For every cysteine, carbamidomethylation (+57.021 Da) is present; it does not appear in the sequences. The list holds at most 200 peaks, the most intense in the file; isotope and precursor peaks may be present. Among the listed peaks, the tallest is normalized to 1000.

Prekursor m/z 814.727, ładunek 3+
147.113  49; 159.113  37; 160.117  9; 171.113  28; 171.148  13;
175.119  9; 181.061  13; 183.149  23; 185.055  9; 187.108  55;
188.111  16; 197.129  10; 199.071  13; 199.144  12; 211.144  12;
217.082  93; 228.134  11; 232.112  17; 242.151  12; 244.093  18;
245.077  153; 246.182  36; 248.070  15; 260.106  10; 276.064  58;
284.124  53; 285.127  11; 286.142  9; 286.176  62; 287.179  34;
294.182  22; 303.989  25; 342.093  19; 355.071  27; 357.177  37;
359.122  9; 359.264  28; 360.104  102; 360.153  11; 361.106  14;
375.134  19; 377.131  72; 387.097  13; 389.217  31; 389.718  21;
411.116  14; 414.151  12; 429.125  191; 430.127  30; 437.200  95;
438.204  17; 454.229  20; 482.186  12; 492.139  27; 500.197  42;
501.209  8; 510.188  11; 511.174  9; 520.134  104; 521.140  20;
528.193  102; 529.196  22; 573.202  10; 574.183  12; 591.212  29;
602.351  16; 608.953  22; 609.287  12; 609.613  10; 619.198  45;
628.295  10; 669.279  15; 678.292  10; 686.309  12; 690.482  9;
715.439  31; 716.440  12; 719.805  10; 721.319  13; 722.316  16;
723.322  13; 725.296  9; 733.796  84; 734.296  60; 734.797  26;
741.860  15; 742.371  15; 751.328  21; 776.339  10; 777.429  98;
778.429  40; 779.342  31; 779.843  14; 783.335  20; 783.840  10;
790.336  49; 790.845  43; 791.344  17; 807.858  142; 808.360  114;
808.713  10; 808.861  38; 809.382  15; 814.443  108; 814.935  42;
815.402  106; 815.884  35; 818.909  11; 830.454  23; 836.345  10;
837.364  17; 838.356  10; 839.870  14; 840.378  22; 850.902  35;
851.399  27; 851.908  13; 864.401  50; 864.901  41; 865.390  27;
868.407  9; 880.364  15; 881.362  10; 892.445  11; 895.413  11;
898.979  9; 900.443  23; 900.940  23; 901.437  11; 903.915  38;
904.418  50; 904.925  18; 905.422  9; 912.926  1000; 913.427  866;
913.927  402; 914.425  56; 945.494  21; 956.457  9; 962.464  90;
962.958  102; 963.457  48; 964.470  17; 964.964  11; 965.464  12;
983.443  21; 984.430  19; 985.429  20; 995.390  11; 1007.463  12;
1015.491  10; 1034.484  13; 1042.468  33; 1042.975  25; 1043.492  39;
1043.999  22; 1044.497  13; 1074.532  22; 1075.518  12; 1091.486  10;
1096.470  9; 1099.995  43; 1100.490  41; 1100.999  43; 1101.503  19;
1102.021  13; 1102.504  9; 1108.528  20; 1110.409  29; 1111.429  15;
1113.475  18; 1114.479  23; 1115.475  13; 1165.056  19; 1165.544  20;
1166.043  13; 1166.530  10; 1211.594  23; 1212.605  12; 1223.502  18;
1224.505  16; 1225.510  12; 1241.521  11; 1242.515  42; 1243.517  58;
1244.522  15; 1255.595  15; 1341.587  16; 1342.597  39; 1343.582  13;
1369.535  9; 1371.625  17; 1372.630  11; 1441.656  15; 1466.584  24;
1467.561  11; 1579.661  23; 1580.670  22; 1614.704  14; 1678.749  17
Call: IGADGTQVAM[+15.9949]VQFTDDPRTEFK (prob. 0.90)
Mods: oxidation on M10; Elemental formula: C105H164N28O37S; Calculated mass: 2441.1533 Da; Order not shown by the fragments: G5-Q7, A9-M10, V11-Q12, T14-D15, P17-E20
Identified fragments: 147.113 (y1), 171.113 (b2), 242.151 (b3), 294.182 (y2), 357.177 (b4), 389.217 (y6^2+), 389.718 (y6^2+ iso1), 628.295 (y10^2+), 741.860 (y12^2+), 742.371 (b8), 777.429 (y6), 778.429 (y6 iso1), 808.713 (precursor-H2O^3+), 850.902 (y14^2+), 851.399 (y14^2+ iso1), 851.908 (y14^2+ iso2), 892.445 (y7), 900.443 (y15^2+), 900.940 (y15^2+ iso1), 901.437 (y15^2+ iso2), 1034.484 (y18-H2O^2+), 1043.492 (y18^2+), 1043.999 (y18^2+ iso1), 1044.497 (y18^2+ iso2), 1108.528 (y9), 1165.056 (y21^2+), 1255.595 (y10)
Probable second peptide in the scan: DEDCVPLGGECHEDDINELVK, charge 3, m/z 815.02; its peaks: 245.077 (b2), 246.182 (y2), 359.264 (y3), 360.104 (b3), 520.134 (b4), 602.351 (y5), 715.439 (y6), 945.494 (y8), 1074.532 (y9), 1211.594 (y10), 1371.625 (y11), 1614.704 (y14)

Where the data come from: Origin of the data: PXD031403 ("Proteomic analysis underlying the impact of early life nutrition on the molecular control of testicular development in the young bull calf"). The material is from Bos taurus. Conditions of this sample: material: testes parenchyma. Protease: trypsin. Peptides were fragmented with HCD and the spectra were recorded on Q Exactive.